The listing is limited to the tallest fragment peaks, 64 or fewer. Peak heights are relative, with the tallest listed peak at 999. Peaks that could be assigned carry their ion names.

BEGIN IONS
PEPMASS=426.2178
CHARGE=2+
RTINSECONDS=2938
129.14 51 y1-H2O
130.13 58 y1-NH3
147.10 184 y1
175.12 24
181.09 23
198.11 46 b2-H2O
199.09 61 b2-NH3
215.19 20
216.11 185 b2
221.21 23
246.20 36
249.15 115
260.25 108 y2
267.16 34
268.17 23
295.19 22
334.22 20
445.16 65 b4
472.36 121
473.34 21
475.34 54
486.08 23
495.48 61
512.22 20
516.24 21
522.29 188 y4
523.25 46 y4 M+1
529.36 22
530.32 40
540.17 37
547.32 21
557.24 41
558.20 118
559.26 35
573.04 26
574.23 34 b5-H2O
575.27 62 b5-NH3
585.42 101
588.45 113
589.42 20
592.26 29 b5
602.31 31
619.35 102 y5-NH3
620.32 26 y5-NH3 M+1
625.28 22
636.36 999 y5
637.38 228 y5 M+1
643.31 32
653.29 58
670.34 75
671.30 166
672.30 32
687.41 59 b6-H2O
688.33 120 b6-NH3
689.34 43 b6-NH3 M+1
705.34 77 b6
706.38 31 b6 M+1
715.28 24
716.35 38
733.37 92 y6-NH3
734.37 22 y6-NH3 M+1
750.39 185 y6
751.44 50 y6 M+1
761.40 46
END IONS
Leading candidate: TNNDFLK
Conf.: 99%
Other possibilities: n/a
Precursor error: +3.0 ppm
Explained intensity: 64%
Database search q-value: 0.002
Protein's organism: Bdellovibrio bacteriovorus
Neutral mass: 850.421 Da
Order not shown by the fragments: none

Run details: Recorded for this sample: organism: Bdellovibrio bacteriovorus; material: cells; extract: sucrose gradient top fraction (soluble cytosolic proteins); method: LTQ Orbitrap Velos, CID, 120 min stepped gradient. Digestion: trypsin. Frag. method: CID. Low-resolution MS/MS; allow 0.5 m/z on fragment masses.